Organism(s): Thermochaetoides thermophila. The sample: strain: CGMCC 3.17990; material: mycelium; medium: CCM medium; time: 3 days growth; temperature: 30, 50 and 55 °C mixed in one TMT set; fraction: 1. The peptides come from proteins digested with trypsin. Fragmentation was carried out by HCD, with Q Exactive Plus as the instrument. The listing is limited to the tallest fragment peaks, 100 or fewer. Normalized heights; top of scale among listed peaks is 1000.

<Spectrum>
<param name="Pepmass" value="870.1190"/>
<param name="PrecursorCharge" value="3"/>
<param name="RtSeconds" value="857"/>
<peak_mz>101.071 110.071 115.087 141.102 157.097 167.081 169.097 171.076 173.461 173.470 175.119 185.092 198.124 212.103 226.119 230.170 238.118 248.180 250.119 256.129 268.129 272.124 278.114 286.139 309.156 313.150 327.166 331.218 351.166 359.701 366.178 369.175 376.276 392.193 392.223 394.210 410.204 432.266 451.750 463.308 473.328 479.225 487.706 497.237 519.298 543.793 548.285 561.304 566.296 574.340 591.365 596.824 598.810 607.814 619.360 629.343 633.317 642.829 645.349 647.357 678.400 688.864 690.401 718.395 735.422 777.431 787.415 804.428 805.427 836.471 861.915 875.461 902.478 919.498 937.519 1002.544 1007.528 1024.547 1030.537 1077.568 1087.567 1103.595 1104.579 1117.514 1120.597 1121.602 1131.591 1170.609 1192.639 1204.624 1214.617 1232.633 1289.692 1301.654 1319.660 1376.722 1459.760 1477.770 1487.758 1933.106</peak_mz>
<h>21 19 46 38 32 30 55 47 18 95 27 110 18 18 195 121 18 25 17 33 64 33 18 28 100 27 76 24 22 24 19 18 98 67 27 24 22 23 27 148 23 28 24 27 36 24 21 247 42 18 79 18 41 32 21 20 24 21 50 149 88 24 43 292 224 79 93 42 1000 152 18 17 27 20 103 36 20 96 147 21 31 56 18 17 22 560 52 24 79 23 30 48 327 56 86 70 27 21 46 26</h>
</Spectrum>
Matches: {"(+229.16)-TTSQASPQTTSPAPSTTGSQSK(+229.16)": 0.99}
Chemical formula: C102[13C]8H184N28[15N]2O42
Calculated mass: 2607.3393 Da
Intensity explained: 84%
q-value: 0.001
Protein match: HTH La-type RNA-binding domain-containing protein (CTHT_0009940, G0S0G5)
Residues: 17-38
Neutral mass: 2607.335 Da
Peaks accounted for:
imm(Q) 101.071
internal PA-CO 141.102
internal SP-CO 157.097
internal SP-H2O 167.081
internal PA 169.097
internal SP 185.092
internal PQ-CO 198.124
internal PQ 226.119
intact tag 230.170
internal ASP-H2O 238.118
internal ASP 256.129
internal TSP-H2O 268.129
internal TSP 286.139
internal PQT-H2O 309.156
internal SPQ 313.150
internal PQT 327.166
b1 331.218
y5-NH3²⁺ 359.701
y1 376.276
b2 432.266
y2 463.308
b3 519.298
y9²⁺ 561.304
y3-NH3 574.340
y3 591.365
y10²⁺ 596.824
a4 619.360
b4-H2O 629.343
y11²⁺ 645.349
b4 647.357
y4 678.400
y12²⁺ 688.864
a5 690.401
b5 718.395
y5 735.422
a6 777.431
b6-H2O 787.415
b6 805.427
y6 836.471
b7 902.478
y7-H2O 919.498
y7 937.519
a8 1002.544
y8-NH3 1007.528
y8 1024.547
b8 1030.537
y9-H2O 1103.595
y9-NH3 1104.579
y9 1121.602
b9 1131.591
y10 1192.639
b10-H2O 1214.617
b10 1232.633
y11 1289.692
b11-H2O 1301.654
b11 1319.660
y12 1376.722
y13-H2O 1459.760
y13 1477.770
b13 1487.758